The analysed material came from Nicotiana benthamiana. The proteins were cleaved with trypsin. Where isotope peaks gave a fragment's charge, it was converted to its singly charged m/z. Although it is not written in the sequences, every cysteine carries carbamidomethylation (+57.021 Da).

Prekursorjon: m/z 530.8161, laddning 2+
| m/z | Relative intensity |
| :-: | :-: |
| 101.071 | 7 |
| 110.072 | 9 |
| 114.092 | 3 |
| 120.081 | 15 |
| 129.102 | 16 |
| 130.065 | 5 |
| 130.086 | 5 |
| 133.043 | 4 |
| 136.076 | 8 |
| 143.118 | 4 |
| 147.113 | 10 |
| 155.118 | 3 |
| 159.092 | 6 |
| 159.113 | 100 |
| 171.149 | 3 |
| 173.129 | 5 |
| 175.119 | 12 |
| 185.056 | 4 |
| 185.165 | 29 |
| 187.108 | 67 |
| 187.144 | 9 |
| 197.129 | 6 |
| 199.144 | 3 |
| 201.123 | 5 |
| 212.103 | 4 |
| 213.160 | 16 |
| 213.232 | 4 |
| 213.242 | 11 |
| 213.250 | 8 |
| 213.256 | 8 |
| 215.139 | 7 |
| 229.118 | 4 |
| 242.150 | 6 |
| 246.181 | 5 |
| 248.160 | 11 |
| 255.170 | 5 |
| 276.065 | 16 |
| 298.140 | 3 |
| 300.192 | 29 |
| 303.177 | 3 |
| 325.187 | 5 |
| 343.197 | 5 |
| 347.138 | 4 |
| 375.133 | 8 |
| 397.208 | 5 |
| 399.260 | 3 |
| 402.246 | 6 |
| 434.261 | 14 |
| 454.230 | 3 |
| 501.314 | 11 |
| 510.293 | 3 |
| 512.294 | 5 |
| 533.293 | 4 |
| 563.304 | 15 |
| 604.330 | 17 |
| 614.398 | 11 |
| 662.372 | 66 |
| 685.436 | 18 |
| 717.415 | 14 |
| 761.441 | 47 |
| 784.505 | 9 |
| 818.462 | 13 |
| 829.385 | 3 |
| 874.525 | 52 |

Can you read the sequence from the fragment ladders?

The precursor ion at m/z 530.8161 carries charge 2+, so its neutral mass is 1059.618 Da.

y ions in order from the C-terminus, measured from water plus a proton (19.018):
y1 147.113: +128.095 = K
y2 248.160: +101.047 = T
y4 434.261: +186.101 = a gap that could be S + V
y5 563.304: +129.043 = E
y6 662.372: +99.068 = V
y7 761.441: +99.069 = V
y8 874.525: +113.084 = L/I
Gap between the last y ion and the whole peptide (MH+): 186.10 = a gap that could be S + V

b ladder as read from the N-terminus, with a proton (1.007) as the base:
b2 187.108: +186.101 = a gap that could be S + V
b3 300.192: +113.084 = L/I
b4 399.260: +99.068 = V

Combined: <gap 186.101>LVVE<gap 186.101>TK. These steps give only the mass of each gap. Each L may be isoleucine.

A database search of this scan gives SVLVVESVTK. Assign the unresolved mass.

186.101 Da is SV, whose residues add up to 186.100.
186.101 Da is SV, whose residues add up to 186.100.
Its calculated mass is 1059.618 Da, and the precursor gives 1059.618.

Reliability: almost certain
Interpreted peaks:
147.113,y1+
248.160,y2+
434.261,y4+
563.304,y5+
662.372,y6+
761.441,y7+
874.525,y8+
187.108,b2+
300.192,b3+
399.260,b4+
129.102,y1-H2O+
130.086,y1-NH3+
159.113,a2+
171.149,VV-CO internal
173.129,VT-CO internal
185.165,VL-CO internal
199.144,VV internal
201.123,VT internal
213.160,VL internal
229.118,VE internal